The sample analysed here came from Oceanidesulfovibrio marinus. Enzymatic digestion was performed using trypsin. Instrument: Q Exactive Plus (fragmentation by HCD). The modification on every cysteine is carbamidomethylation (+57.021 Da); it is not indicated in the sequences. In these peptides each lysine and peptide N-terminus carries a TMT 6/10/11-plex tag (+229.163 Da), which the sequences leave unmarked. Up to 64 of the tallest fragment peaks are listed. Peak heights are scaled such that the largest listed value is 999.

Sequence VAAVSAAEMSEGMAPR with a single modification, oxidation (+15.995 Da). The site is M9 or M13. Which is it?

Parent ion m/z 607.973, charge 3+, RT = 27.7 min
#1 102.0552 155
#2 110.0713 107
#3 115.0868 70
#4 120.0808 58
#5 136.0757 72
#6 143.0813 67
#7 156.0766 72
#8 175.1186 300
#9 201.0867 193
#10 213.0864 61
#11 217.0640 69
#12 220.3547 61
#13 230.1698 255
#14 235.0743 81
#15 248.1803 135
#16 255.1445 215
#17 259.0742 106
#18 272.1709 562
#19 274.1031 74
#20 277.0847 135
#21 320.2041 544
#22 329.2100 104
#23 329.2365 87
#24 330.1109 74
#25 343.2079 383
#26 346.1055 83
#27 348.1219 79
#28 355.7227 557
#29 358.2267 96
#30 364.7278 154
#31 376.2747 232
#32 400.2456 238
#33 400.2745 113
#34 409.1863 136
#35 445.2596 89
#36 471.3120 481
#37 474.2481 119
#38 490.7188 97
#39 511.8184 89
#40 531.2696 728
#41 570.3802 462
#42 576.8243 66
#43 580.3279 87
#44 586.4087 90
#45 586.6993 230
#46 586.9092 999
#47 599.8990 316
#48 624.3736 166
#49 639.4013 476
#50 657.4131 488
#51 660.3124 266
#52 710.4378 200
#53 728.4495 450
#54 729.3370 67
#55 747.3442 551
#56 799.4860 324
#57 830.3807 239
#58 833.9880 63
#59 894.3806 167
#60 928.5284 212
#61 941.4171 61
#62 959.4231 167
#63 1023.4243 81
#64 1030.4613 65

Take y4 at 474.2481, y5 at 531.2696 and y6 at 660.3124: this evidence fits M9 and not M13. Site = M9; peptide = VAAVSAAEM(+15.99)SEGMAPR.

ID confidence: very high
Fragment assignments: 175.1186 y1, 272.1709 y2, 343.2079 y3, 474.2481 y4, 531.2696 y5, 660.3124 y6, 747.3442 y7, 894.3806 y8, 1023.4243 y9, 329.2365 b1, 400.2745 b2, 471.3120 b3, 570.3802 b4, 657.4131 b5, 728.4495 b6, 799.4860 b7, 928.5284 b8, 255.1445 y2-NH3, 729.3370 y7-H2O, 830.3807 y8-CH4SO, 959.4231 y9-CH4SO, 1030.4613 y10-CH4SO, 639.4013 b5-H2O, 710.4378 b6-H2O, 115.0868 AA-CO internal, 143.0813 AA internal, 201.0867 AE internal, 217.0640 M(+15.99)S-H2O internal, 235.0743 M(+15.99)S internal, 259.0742 EM(+15.99)-H2O internal, 274.1031 SEG internal, 277.0847 EM(+15.99) internal, 330.1109 AEM(+15.99)-H2O internal, 348.1219 AEM(+15.99) internal, 102.0552 imm E, 230.1698 cleaved tag